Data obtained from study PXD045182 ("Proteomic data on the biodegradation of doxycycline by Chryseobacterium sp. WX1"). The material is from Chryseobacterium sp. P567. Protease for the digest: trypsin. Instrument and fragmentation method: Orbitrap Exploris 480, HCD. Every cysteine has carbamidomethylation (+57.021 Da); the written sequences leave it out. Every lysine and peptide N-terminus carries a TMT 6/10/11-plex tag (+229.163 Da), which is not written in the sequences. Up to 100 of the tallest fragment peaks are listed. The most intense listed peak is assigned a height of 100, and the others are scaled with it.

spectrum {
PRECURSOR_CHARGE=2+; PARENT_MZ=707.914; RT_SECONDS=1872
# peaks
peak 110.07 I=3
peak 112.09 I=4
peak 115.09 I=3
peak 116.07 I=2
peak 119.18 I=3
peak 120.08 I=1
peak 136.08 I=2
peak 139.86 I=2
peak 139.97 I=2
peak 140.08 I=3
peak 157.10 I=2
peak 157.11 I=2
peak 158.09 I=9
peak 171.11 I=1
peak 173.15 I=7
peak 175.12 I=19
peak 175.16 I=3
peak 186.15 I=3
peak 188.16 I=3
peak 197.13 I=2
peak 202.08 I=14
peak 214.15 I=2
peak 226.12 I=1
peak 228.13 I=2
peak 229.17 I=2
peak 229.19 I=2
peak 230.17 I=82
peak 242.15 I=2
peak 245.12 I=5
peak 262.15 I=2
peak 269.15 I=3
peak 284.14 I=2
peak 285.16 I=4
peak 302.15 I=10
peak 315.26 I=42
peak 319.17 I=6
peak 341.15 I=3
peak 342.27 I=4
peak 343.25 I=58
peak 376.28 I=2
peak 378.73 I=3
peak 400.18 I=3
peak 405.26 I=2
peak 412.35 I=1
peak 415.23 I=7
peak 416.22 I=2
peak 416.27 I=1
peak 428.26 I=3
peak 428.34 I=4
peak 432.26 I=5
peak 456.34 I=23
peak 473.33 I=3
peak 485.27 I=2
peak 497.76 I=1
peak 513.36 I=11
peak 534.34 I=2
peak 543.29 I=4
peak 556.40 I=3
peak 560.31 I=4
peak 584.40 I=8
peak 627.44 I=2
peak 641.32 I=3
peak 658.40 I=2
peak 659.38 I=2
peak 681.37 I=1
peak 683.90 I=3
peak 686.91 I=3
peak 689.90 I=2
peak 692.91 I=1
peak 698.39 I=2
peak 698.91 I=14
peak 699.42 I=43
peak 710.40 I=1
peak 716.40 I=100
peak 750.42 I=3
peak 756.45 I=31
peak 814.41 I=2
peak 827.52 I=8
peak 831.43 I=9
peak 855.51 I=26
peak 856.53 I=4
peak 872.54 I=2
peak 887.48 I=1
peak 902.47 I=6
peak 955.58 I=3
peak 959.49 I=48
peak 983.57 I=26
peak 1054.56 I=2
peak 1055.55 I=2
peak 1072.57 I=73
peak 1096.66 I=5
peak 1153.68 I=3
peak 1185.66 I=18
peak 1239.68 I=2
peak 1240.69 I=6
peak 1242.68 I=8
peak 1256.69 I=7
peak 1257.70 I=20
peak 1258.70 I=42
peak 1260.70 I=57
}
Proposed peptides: {"ILGADGVQIGSR": 0.99}
PTMs: only the fixed ones | Matched intensity: 72% | Backbone bonds with an ion: 11 of 11 | Observed mass: 1413.813 Da | Order not fixed by the main ion series: none
Labelled peaks:
* 112.09 = Imm-R-NH3
* 157.10 = int. GV
* 157.11 = y1-H2O
* 158.09 = y1-NH3
* 171.11 = int. LG
* 175.12 = y1
* 214.15 = int. QI-CO
* 228.13 = int. VQ
* 230.17 = whole tag
* 242.15 = int. QI
* 245.12 = y2-NH3
* 262.15 = y2
* 285.16 = int. GVQ
* 302.15 = y3-NH3
* 315.26 = a1
* 319.17 = y3
* 343.25 = b1
* 400.18 = int. DGVQ
* 415.23 = y4-NH3
* 416.22 = y8^2
* 428.34 = a2
* 432.26 = y4
* 456.34 = b2
* 513.36 = b3
* 543.29 = y5-NH3
* 556.40 = a4
* 560.31 = y5
* 584.40 = b4
* 659.38 = y6
* 698.39 = y7-H2O
* 698.91 = parent-H2O^2
* 699.42 = b5
* 716.40 = y7
* 756.45 = b6
* 814.41 = y8-NH3
* 827.52 = a7
* 831.43 = y8
* 855.51 = b7
* 902.47 = y9
* 955.58 = a8
* 959.49 = y10
* 983.57 = b8
* 1054.56 = y11-H2O
* 1055.55 = y11-NH3
* 1072.57 = y11
* 1096.66 = b9
* 1153.68 = b10